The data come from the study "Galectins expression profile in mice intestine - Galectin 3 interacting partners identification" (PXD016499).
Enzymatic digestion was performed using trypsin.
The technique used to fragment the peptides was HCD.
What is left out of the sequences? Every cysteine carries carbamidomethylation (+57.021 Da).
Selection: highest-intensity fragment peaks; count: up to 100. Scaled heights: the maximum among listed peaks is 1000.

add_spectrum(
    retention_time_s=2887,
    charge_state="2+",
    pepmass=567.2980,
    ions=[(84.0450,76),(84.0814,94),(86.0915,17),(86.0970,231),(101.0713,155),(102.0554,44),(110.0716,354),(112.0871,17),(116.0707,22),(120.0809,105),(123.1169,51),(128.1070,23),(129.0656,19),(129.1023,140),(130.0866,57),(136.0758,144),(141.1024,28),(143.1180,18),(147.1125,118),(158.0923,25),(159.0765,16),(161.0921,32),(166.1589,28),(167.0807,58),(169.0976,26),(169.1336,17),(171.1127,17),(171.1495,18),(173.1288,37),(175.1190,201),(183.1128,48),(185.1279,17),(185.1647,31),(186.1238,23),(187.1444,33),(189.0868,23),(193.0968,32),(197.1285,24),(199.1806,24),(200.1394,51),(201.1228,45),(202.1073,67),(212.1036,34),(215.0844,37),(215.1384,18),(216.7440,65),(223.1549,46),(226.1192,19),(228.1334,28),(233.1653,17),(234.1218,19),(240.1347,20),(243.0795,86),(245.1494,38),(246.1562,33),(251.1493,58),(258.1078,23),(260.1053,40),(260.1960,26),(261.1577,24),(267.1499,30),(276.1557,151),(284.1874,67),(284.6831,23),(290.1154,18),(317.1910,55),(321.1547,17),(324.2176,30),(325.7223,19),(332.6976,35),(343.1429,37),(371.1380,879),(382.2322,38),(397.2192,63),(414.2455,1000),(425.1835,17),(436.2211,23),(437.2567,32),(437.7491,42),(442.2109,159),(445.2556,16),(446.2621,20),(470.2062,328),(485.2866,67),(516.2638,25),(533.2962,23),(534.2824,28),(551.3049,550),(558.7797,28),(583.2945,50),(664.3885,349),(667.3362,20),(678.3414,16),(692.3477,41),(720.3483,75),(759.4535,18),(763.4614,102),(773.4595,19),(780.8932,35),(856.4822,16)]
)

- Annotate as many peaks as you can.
  175.1190 -> y(1), 246.1562 -> y(2), 317.1910 -> y(3), 414.2455 -> y(4), 551.3049 -> y(5), 276.1557 -> y(5)^2, 664.3885 -> y(6), 332.6976 -> y(6)^2, 763.4614 -> y(7), 382.2322 -> y(7)^2, 446.2621 -> y(8)^2, 243.0795 -> b(2), 371.1380 -> b(3), 470.2062 -> b(4), 583.2945 -> b(5), 720.3483 -> b(6), 158.0923 -> y(1)-NH3, 397.2192 -> y(4)-NH3, 534.2824 -> y(5)-NH3, 437.7491 -> y(8)-NH3^2, 84.0450 -> a(1), 215.0844 -> a(2), 343.1429 -> a(3), 442.2109 -> a(4), 558.7797 -> prec-NH3^2, 141.1024 -> int. PA-CO, 169.0976 -> int. PA, 200.1394 -> int. QV-CO, 223.1549 -> int. LH-CO, 228.1334 -> int. QV, 240.1347 -> int. PAA, 251.1493 -> int. LH, 260.1053 -> int. MQ, 86.0970 -> imm(L/I), 101.0713 -> imm(Q), 110.0716 -> imm(H), 112.0871 -> imm(R-NH3)

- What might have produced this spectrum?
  {"(pyro)-QMQVLHPAAR": "very strong"}